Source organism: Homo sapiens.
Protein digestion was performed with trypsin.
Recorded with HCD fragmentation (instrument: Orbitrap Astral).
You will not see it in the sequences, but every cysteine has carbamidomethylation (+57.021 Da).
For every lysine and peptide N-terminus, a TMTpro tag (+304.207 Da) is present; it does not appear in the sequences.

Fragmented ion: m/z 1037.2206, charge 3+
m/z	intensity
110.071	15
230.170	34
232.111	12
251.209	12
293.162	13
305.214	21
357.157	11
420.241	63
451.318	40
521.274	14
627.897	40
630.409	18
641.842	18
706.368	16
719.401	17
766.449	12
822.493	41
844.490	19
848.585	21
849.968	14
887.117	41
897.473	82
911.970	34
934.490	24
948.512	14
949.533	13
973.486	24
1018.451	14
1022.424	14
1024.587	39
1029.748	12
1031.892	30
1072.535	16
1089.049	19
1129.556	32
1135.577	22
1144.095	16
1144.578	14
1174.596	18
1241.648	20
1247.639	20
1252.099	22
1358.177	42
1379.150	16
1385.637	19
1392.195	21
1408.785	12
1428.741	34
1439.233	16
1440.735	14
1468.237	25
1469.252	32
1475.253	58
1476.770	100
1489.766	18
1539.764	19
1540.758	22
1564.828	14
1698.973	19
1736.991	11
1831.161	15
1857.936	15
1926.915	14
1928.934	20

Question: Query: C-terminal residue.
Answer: It is lysine (K).

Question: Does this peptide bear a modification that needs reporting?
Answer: Negative.

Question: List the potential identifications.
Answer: DKGDEEEEGEEKLEEK
P(correct): 0.99

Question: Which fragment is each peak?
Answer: 897.473 = y15(3+), 420.241 = b1, 822.493 = y4, 627.897 = y5(2+), 451.318 = y1, 1024.587 = b4, 1129.556 = y14(2+), 1135.577 = b12-H2O(2+), 1540.758 = b8, 305.214 = cleaved tag, 641.842 = b6(2+), 706.368 = b7(2+), 1144.578 = b12(2+), 849.968 = y9(2+)